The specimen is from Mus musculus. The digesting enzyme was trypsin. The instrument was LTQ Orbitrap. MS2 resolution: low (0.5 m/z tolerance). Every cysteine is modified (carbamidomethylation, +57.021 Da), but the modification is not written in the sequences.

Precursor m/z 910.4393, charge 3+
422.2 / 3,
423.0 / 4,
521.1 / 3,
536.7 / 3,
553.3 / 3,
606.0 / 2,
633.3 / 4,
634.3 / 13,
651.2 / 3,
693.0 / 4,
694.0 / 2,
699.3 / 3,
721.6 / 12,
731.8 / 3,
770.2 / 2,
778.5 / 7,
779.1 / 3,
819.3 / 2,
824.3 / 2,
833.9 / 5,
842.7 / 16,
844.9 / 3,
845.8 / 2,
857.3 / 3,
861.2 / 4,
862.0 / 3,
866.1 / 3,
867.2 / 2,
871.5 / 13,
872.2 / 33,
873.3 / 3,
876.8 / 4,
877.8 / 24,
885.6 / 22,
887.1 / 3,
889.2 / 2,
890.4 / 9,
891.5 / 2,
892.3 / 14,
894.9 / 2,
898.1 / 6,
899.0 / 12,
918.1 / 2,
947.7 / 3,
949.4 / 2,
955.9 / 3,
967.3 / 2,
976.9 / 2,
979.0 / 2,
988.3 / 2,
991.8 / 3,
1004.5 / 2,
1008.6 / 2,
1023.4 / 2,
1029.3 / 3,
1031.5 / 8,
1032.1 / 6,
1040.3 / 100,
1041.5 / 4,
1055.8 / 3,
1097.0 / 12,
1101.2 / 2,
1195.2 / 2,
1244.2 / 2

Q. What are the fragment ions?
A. 693.0 is y11++, 721.6 is y12++, 778.5 is y13++, 842.7 is y14++, 892.3 is y15++, 1040.3 is y18++, 1097.0 is y19++, 651.2 is b5, 819.3 is b7, 1195.2 is y21-H3PO4++, 553.3 is b5-H3PO4, 633.3 is b5-H2O, 634.3 is b5-NH3, 844.9 is b16-H3PO4++, 1031.5 is y18-NH3++ or y18-H2O++, 877.8 is parent-H3PO4+++

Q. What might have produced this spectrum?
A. QNS[Phospho]QLPAQVQNGPSQEELEIQRR [99%]